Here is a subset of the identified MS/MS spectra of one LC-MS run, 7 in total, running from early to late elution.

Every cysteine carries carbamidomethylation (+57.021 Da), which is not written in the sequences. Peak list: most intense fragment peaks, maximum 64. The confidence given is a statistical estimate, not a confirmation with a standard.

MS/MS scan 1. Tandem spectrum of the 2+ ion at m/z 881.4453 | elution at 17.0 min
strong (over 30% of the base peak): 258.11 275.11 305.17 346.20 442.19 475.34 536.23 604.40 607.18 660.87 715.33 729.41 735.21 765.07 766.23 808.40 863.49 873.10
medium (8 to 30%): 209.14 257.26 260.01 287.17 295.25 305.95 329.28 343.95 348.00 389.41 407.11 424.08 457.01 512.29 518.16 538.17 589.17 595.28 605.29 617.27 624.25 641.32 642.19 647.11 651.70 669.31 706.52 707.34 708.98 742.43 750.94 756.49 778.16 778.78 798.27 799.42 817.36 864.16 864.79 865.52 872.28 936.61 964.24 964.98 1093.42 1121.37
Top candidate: FRAHEHSVENLHASK (prob. 98%)
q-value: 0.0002 | From protein: Ferredoxin--NADP reductase 2 (yumC, O05268) | Organism: Bacillus subtilis | Residues the ladder does not order: F1-H4, S14-K15
Ions assigned:
287.17: b2-NH3 or y3-H2O
305.17: y3
442.19: y4
512.29: b4
538.17: y5-NH3 or b9-H2O^2+
604.40: b10^2+
624.25: b5-NH3
641.32: b5
660.87: b11^2+
669.31: y6
765.07: b13^2+
778.16: b6
798.27: y7
808.40: b14^2+ or y14^2+
865.52: b7
872.28: precursor-H2O^2+
964.24: b8
1093.42: b9
1121.37: y10

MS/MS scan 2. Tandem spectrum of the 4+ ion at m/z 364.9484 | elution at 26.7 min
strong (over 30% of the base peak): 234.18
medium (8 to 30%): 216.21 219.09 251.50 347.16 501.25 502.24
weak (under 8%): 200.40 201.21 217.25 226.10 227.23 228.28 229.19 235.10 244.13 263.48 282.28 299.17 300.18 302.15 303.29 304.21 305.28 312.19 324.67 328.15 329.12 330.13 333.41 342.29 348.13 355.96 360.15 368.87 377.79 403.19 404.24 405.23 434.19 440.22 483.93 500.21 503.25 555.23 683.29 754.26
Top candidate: VYPMVIAQDHKR (prob. 90%)
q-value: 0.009 | From protein: Phosphoribosylamine--glycine ligase (purD, P12039) | Organism: Bacillus subtilis | Residues the ladder does not order: V1-P3, V5-I6, A7-Q8, H10-R12
Ions assigned:
360.15: b3
377.79: y6^2+
440.22: y3
483.93: y8^2+
500.21: b9-H2O^2+
555.23: y4
754.26: y6

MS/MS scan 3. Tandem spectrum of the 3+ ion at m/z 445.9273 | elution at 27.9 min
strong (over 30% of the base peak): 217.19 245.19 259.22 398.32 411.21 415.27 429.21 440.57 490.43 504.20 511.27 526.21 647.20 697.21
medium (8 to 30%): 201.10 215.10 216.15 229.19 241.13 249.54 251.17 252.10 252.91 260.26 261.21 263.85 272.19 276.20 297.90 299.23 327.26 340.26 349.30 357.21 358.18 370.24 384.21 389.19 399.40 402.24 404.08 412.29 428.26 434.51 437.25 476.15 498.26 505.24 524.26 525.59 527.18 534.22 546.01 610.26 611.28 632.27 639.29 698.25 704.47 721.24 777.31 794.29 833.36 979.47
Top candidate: KVEPSYKPFLK (prob. 98%)
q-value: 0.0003 | From protein: UPF0298 protein YlbG (ylbG, O34658) | Organism: Bacillus subtilis | Residues the ladder does not order: K1-E3, P4-S5, P8-K11
Ions assigned:
252.91: y4^2+
340.26: b3-NH3
357.21: b3
398.32: y6^2+
437.25: b4-NH3
490.43: y8^2+
504.20: y4
505.24: y4 isotope
632.27: y5
704.47: b6
979.47: y8

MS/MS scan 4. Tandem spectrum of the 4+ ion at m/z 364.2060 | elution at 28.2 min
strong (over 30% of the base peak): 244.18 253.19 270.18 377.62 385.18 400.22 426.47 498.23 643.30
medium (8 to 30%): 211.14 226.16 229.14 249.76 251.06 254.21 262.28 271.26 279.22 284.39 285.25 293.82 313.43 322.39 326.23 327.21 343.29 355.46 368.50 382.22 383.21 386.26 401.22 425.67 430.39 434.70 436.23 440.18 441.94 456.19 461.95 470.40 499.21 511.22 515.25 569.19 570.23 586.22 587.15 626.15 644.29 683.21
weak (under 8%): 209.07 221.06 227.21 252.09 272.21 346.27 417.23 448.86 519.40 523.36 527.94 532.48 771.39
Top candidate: LRLDANQGWRPK (prob. 99%)
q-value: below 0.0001 | From protein: L-Ala-D/L-Glu epimerase (ykfB, O34508) | Organism: Bacillus subtilis | Residues the ladder does not order: L1-R2, A5-N6, P11-K12
Ions assigned:
244.18: y2
249.76: b4^2+
270.18: b2
382.22: y3-H2O
383.21: b3
400.22: y3
401.22: y3 isotope
498.23: b4
499.21: b4 isotope
586.22: y4
587.15: y4 isotope
643.30: y5
644.29: y5 isotope
771.39: y6

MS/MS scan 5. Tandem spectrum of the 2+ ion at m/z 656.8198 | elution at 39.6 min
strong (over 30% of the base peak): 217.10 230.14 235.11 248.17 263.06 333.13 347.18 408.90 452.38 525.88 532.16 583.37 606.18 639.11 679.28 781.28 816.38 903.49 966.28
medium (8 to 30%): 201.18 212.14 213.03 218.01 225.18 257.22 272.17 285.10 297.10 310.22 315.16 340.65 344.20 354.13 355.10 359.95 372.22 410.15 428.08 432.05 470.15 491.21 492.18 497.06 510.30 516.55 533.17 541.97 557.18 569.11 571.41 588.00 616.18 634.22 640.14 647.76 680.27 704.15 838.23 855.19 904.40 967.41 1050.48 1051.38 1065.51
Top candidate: FDFSHFGQVTK (prob. 99%)
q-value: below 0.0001 | From protein: Alanine--tRNA ligase (alaS, O34526) | Organism: Bacillus subtilis | Residues the ladder does not order: T10-K11
Ions assigned:
235.11: a2
248.17: y2
263.06: b2
347.18: y3
408.90: y7^2+
410.15: b3
452.38: y8^2+
497.06: b4
525.88: y9^2+
532.16: y5
533.17: y5 isotope
583.37: y10^2+
616.18: b5-H2O
634.22: b5
647.76: precursor-H2O^2+
679.28: y6
680.27: y6 isotope
781.28: b6
816.38: y7
838.23: b7
903.49: y8
904.40: y8 isotope
966.28: b8
967.41: b8 isotope
1050.48: y9
1051.38: y9 isotope
1065.51: b9

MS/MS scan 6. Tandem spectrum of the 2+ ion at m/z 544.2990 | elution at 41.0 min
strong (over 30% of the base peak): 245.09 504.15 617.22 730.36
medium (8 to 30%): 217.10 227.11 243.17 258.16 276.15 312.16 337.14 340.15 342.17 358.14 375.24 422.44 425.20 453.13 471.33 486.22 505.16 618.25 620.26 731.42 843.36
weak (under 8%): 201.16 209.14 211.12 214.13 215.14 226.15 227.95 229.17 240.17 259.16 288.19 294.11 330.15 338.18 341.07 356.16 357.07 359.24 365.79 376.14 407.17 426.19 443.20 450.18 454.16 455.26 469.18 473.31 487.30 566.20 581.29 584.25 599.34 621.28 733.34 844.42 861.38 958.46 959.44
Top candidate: EDLLIEVEK (prob. 99%)
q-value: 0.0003 | From protein: Zinc chaperone YciC (yciC, P94400) | Organism: Bacillus subtilis | Residues the ladder does not order: E8-K9
Ions assigned:
217.10: a2
227.11: b2-H2O
245.09: b2
258.16: y2-H2O
276.15: y2
330.15: a3
340.15: b3-H2O
358.14: b3
359.24: b3 isotope
365.79: y6^2+
375.24: y3
376.14: y3 isotope
422.44: y7^2+
443.20: a4
453.13: b4-H2O
454.16: b4-H2O isotope
471.33: b4
486.22: y4-H2O
504.15: y4
505.16: y4 isotope
566.20: b5-H2O
584.25: b5
599.34: y5-H2O
617.22: y5
618.25: y5 isotope
730.36: y6
731.42: y6 isotope
843.36: y7
844.42: y7 isotope
958.46: y8
959.44: y8 isotope

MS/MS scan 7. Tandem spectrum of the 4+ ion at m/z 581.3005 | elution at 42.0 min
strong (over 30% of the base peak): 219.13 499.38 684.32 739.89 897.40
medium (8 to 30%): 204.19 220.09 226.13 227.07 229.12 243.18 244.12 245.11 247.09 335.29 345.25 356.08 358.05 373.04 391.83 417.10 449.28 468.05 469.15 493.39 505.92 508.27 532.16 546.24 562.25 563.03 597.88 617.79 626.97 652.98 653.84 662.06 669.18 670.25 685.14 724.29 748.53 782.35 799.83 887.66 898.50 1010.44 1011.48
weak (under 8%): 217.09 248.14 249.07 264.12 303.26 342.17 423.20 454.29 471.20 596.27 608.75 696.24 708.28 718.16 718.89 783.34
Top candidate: KAEGLPQYIQFSDHSIYPTK (prob. 90%)
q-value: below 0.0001 | From protein: Probable metal-binding protein YrpE (yrpE, O05410) | Organism: Bacillus subtilis | Residues the ladder does not order: K1-L5, F11-D13, S15-I16, P18-K20
Ions assigned:
345.25: y3
423.20: y7^2+
499.38: b5
508.27: y4
596.27: b6
597.88: y10^2+
608.75: y15^3+
662.06: y11^2+
708.28: y6
724.29: b7
799.83: y13^2+
887.66: b8

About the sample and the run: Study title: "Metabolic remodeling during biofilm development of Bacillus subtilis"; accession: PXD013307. This sample is of Bacillus subtilis subsp. subtilis NCIB 3610 = ATCC 6051 = DSM 10 origin. Sample details: strain: NCIB 3610; material: pellicle biofilm cells; time: 32 h. Digestion enzyme: trypsin. Dissociation method: HCD. Expect fragment mass errors of up to 0.5 m/z.